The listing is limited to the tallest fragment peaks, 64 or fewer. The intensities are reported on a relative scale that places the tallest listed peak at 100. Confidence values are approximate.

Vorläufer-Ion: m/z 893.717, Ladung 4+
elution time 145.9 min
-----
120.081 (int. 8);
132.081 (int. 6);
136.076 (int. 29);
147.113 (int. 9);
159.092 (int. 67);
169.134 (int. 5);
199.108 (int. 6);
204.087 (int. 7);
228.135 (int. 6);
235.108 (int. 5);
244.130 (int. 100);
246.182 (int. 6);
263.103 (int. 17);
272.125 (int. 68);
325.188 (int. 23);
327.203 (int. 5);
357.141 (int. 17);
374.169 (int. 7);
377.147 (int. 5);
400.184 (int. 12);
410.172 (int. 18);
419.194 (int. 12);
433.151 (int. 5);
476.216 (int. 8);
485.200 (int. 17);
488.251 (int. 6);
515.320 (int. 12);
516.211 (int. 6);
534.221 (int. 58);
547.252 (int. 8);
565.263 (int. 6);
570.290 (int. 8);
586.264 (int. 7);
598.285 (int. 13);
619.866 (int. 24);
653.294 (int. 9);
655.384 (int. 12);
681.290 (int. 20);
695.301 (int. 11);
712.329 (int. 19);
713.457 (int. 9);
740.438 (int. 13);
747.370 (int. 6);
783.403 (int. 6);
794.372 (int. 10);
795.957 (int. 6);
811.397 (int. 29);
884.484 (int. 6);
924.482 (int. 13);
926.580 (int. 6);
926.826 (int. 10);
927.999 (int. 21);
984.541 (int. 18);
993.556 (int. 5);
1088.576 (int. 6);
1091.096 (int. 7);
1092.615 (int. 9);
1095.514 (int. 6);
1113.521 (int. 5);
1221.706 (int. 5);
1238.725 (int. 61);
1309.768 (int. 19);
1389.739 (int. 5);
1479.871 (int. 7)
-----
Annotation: 147.113 (y1 +K) | 246.182 (y2 +V) | 713.457 (y7) | 926.580 (y9 +GR) | 1238.725 (y12 +PSQ) | 619.866 (y12²⁺) | 1309.768 (y13 +A) | 655.384 (y13²⁺) | 1479.871 (y15 +GL) | 740.438 (y15²⁺) | 884.484 (y17²⁺ +C(+57.02)Q) | 927.999 (y18²⁺ +S) | 984.541 (y19²⁺ +I) | 1091.096 (y21²⁺ +NV) | 1389.739 (y27²⁺) | 926.826 (y27³⁺) | 272.125 (b2 +(+57.02)-DV) | 419.194 (b3 +F) | 534.221 (b4 +D) | 681.290 (b5 +F) | 794.372 (b6 +I) | 1221.706 (y12-NH3) | 795.957 (y16-NH3²⁺) | 516.211 (b4-H2O) | 244.130 (a2) | 653.294 (a5) | 228.135 (internal LN) | 235.108 (internal FD-CO) | 263.103 (internal FD) | 327.203 (internal LNV) | 357.141 (internal PGSD) | 410.172 (internal FDF) | 433.151 (internal SC(+57.02)QG) | 485.200 (internal PGSDQ) | 598.285 (internal PGSDQL) | 120.081 (immonium F)
Candidate peptides:
#1 (+57.02)-DVFDFIPGSDQLNVISC(+57.02)QGLAPSQGRPGLSLVK, 70%
Precursor neutral mass: 3570.839 Da

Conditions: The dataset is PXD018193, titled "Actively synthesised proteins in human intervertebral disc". The biological source of the sample is Homo sapiens. Experimental condition: material: annulus fibrosus; clinical group: adolescent idiopathic scoliosis (young, non-degenerated); treatment: ex vivo explant culture with heavy arginine and lysine in hypoxia (1% oxygen); time: 7 days; medium: arginine- and lysine-free alpha-MEM with 10% dialysed FBS, Arg6 and Lys4. Digest: trypsin. Instrument used: Orbitrap Fusion Lumos. Fragmentation used: HCD.